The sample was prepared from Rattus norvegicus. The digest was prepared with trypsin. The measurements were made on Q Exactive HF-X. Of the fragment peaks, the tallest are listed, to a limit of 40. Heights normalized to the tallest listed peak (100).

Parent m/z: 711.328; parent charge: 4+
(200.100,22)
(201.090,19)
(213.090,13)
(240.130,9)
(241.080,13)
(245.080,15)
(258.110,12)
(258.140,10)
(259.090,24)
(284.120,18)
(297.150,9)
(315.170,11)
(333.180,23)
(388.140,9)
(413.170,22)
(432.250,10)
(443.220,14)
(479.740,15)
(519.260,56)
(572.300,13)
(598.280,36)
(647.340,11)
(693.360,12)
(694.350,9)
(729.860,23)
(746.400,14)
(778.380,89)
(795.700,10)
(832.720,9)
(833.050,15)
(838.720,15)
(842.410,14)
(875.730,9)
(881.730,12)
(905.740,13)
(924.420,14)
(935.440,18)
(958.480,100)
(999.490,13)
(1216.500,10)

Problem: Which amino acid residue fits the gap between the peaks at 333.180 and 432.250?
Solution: Gap of 99.070 observed, consistent with residue mass 99.068 for valine (V).

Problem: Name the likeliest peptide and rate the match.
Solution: AGAEEEEEKGEGAPGEEGKPDVQSVGEK, probability 99%

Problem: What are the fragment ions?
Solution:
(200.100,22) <b_3>
(201.090,19) <?>
(213.090,13) <?>
(240.130,9) <?>
(241.080,13) <int EE-H2O>
(245.080,15) <?>
(258.110,12) <int GAE>
(258.140,10) <y_2-H2O>
(259.090,24) <int EE>
(284.120,18) <?>
(297.150,9) <?>
(315.170,11) <y_3-H2O>
(333.180,23) <y_3>
(388.140,9) <?>
(413.170,22) <?>
(432.250,10) <y_4>
(443.220,14) <?>
(479.740,15) <y_9++>
(519.260,56) <y_15+++>
(572.300,13) <y_11++>
(598.280,36) <int PGEEGK>
(647.340,11) <y_6>
(693.360,12) <?>
(694.350,9) <?>
(729.860,23) <y_14++>
(746.400,14) <y_7>
(778.380,89) <y_15++>
(795.700,10) <y_23+++>
(832.720,9) <?>
(833.050,15) <?>
(838.720,15) <y_24+++>
(842.410,14) <y_17++>
(875.730,9) <?>
(881.730,12) <y_25+++>
(905.740,13) <?>
(924.420,14) <y_27+++>
(935.440,18) <y_19++>
(958.480,100) <y_9>
(999.490,13) <y_20++>
(1216.500,10) <b_12>

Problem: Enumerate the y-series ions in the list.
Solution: y3, y4, y6, y7, y9, y11, y14, y15, y17, y19, y20, y23, y24, y25 and y27.

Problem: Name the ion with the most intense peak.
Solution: You are looking at y_9 at m/z 958.480, which corresponds to the last 9 residues (PDVQSVGEK), charge 1+.